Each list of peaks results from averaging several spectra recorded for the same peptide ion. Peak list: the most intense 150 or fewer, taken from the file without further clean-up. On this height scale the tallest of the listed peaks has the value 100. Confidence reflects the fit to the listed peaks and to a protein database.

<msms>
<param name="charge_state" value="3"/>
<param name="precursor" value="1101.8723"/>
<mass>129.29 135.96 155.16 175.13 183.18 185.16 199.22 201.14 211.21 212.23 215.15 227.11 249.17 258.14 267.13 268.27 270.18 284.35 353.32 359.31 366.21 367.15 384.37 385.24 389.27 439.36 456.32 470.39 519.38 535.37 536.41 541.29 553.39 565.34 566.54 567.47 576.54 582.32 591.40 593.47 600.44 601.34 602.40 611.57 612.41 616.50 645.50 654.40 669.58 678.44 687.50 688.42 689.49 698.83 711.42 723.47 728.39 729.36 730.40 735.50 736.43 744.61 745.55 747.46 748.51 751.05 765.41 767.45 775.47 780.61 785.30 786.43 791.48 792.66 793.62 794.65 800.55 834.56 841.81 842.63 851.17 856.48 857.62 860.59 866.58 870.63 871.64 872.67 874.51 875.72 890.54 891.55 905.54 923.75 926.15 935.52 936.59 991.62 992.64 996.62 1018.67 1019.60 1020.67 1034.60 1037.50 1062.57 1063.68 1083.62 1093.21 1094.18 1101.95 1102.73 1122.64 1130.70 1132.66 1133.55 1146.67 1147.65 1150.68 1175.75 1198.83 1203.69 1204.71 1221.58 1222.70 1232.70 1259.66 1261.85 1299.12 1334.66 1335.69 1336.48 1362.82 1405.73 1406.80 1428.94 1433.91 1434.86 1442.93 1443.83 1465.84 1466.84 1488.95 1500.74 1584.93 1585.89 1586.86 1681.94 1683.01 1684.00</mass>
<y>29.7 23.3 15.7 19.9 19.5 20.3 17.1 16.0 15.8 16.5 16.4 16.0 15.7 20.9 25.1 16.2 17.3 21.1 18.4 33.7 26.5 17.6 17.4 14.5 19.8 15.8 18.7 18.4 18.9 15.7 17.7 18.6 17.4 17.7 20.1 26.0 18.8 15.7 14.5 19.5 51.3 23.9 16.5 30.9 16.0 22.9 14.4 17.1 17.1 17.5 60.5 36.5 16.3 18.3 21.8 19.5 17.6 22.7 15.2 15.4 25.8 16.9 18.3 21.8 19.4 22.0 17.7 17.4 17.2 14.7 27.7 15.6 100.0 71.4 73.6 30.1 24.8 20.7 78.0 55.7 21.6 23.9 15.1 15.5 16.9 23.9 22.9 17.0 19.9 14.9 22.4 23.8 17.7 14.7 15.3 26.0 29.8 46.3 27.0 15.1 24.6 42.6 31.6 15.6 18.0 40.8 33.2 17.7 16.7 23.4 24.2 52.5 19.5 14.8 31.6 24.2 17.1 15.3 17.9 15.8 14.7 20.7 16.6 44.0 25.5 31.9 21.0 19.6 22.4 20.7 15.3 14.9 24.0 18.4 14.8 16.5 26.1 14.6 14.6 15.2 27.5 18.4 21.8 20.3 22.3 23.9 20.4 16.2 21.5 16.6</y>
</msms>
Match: EHVPEGGDDTLALAC(+57.02)GPPPMIQFAISPNLEK (prob. 99%)
Mods: carbamidomethylation on C15
Monoisotopic mass: 3302.5951 Da
Share of listed intensity explained: 25%
Bonds covered: 17 of 30
Protein: Nitrate reductase [NADH] 1 (NNR1, P17571)
Position in protein: 579-609
Annotated peaks:
b2-H2O	249.17
b2	267.13
b3	366.21
y3	389.27
b10^2+	519.38
y5	600.44
y5 isotope	601.34
b12^2+	611.57
y6	687.50
y7	800.55
y15^2+	841.81
b17^2+	860.59
b9	936.59
y9	1018.67
b10-H2O	1019.60
b10-H2O isotope	1020.67
b10	1037.50
b11-H2O	1132.66
b11-H2O isotope	1133.55
y10	1146.67
y10 isotope	1147.65
b11	1150.68
b12	1221.58
b12 isotope	1222.70
y11	1259.66
b13	1334.66
b13 isotope	1335.69
b14	1405.73
b14 isotope	1406.80
y14	1584.93
y14 isotope	1585.89
y15	1681.94

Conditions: Material from Zea mays was analysed. Method used for fragmentation: HCD. The fragment scans are low resolution (about ±0.5 m/z).